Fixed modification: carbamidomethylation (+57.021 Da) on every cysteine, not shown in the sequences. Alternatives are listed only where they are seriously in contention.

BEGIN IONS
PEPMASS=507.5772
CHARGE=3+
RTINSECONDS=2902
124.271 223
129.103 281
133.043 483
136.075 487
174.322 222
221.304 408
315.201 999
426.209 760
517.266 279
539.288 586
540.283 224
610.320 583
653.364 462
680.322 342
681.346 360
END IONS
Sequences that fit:
* RPGDIAACYSDPAK, probability 0.90
Modifications: only the fixed ones
Formula: C64H101N19O22S
Explained intensity: 72%
Protein match: UDP-glucose 4-epimerase (galE-1, A0A0H2ZN75)
Residues: 293-306
Species: Streptococcus pneumoniae
Annotated peaks: y1-18 = 129.103, imm(C(cam)) = 133.043, imm(Y) = 136.075, y3 = 315.201, b4 = 426.209, y5 = 517.266, b5 = 539.288, b6 = 610.320, y6 = 680.322

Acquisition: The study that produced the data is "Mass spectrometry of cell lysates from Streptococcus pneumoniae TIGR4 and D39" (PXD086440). The study covers Streptococcus pneumoniae TIGR4 and Streptococcus pneumoniae D39. Digested with trypsin. Instrument used: Q Exactive HF.